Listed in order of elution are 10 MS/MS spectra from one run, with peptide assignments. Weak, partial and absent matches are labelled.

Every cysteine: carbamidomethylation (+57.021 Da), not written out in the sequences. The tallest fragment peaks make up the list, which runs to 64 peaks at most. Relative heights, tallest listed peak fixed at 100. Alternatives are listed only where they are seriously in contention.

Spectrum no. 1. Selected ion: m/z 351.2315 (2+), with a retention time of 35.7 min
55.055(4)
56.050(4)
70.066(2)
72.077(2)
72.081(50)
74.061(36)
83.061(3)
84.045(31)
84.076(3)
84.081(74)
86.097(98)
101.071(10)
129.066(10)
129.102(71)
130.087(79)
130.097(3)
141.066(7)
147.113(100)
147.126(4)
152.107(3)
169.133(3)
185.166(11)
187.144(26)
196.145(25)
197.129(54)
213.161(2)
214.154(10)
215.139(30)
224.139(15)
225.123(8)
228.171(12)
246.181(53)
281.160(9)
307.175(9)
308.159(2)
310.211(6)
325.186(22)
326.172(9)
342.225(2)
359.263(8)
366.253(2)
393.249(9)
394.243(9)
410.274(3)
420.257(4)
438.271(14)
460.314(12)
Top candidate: none found

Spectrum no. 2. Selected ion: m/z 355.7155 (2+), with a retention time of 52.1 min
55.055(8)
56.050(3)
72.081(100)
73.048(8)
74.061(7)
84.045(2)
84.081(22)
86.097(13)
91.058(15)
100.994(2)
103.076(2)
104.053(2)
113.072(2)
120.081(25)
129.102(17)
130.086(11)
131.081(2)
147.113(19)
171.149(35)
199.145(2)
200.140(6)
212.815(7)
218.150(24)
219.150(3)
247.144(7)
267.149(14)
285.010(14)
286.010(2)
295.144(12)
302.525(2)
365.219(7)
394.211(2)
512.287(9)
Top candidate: unidentified

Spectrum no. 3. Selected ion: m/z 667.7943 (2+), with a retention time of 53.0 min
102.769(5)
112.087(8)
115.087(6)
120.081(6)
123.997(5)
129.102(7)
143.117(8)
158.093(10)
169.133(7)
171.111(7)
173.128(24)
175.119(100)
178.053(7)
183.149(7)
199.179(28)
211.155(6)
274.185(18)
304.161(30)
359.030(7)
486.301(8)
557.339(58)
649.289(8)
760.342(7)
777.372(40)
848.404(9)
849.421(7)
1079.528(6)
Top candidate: no confident match

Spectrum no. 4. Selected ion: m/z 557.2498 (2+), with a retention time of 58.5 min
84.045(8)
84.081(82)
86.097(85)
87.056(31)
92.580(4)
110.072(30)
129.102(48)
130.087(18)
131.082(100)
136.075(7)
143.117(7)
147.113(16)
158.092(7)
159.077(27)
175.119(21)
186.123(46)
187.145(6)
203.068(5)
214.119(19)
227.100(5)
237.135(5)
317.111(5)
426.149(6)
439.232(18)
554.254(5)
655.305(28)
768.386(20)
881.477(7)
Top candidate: unknown
Part of the spectrum fits: SASDNADKLITDYTR [z=3] - b2+ 159.077 | y1+ 175.119 | y3+ 439.232 | y4+ 554.254 | y5+ 655.305 | y6+ 768.386 | y7+ 881.477

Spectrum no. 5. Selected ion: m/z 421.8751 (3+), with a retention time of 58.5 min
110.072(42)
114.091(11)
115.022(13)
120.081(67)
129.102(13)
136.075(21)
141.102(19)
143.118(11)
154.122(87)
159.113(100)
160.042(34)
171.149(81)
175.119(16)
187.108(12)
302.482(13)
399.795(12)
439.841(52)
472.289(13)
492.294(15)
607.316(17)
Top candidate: SVAFDHDFIGR, probability 0.85
Stretches of unproven order: S1-V2, A3-H6, F8-G10
Marked peaks:
110.072(42) [immonium H]
114.091(11) [?]
115.022(13) [?]
120.081(67) [immonium F]
129.102(13) [?]
136.075(21) [?]
141.102(19) [?]
143.118(11) [?]
154.122(87) [?]
159.113(100) [a2+]
160.042(34) [?]
171.149(81) [?]
175.119(16) [y1+]
187.108(12) [b2+]
302.482(13) [?]
399.795(12) [?]
439.841(52) [?]
472.289(13) [?]
492.294(15) [y4+]
607.316(17) [y5+]

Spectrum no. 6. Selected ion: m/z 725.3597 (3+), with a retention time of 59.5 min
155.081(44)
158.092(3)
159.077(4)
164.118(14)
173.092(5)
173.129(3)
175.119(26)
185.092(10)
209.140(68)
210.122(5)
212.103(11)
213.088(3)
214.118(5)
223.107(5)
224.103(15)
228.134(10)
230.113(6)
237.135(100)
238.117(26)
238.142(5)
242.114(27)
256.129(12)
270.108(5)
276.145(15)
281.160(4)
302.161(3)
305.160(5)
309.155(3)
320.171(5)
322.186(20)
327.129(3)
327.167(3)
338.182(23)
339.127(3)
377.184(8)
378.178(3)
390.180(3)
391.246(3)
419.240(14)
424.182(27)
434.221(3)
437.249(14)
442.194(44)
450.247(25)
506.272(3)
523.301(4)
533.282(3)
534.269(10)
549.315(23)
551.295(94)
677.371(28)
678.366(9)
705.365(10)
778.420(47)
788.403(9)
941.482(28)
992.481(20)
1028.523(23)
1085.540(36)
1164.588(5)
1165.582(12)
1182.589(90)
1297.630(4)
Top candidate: no confident match

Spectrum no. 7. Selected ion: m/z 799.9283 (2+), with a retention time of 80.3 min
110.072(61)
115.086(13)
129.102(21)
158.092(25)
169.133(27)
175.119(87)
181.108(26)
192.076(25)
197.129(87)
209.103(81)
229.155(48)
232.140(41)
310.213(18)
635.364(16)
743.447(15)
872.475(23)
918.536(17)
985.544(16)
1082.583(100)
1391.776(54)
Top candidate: no reliable match

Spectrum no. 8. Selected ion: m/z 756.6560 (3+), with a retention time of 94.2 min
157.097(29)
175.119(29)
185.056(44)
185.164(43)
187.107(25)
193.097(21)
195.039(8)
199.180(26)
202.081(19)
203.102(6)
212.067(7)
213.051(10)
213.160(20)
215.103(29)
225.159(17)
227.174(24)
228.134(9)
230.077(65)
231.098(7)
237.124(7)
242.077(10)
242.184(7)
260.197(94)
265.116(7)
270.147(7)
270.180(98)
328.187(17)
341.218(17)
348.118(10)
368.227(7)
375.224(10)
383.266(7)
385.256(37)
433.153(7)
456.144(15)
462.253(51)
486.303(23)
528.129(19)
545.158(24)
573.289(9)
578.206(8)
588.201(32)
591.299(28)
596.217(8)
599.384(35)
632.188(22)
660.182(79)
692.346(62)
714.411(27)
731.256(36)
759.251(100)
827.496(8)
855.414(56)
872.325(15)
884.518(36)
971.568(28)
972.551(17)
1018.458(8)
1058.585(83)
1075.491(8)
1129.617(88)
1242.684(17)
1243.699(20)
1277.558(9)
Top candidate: no reliable match

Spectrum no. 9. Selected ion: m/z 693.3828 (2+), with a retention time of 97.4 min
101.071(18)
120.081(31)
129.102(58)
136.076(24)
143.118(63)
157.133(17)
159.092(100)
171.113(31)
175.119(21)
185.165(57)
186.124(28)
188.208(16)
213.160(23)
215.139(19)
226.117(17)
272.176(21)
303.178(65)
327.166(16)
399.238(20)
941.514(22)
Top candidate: unassigned

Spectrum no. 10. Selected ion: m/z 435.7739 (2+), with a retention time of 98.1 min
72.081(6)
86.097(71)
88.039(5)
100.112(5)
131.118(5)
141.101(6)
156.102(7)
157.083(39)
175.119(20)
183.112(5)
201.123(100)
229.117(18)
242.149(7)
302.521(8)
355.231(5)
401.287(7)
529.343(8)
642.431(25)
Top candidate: DILQLLR, probability 0.55 / EVLQLLR, probability 0.25
The fragments do not clearly separate these candidates.
Marked peaks for the first candidate:
72.081(6) [?]
86.097(71) [immonium L/I]
88.039(5) [a1+]
100.112(5) [?]
131.118(5) [?]
141.101(6) [?]
156.102(7) [?]
157.083(39) [?]
175.119(20) [y1+]
183.112(5) [?]
201.123(100) [a2+]
229.117(18) [b2+]
242.149(7) [LQ internal]
302.521(8) [?]
355.231(5) [ILQ internal]
401.287(7) [y3+]
529.343(8) [y4+]
642.431(25) [y5+]

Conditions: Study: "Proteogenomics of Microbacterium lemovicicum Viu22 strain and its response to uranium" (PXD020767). Sample organism: Microbacterium sp. LEw-1055. Sample conditions: strain: Viu22. Proteins were digested with trypsin. Spectra were acquired on Q Exactive HF.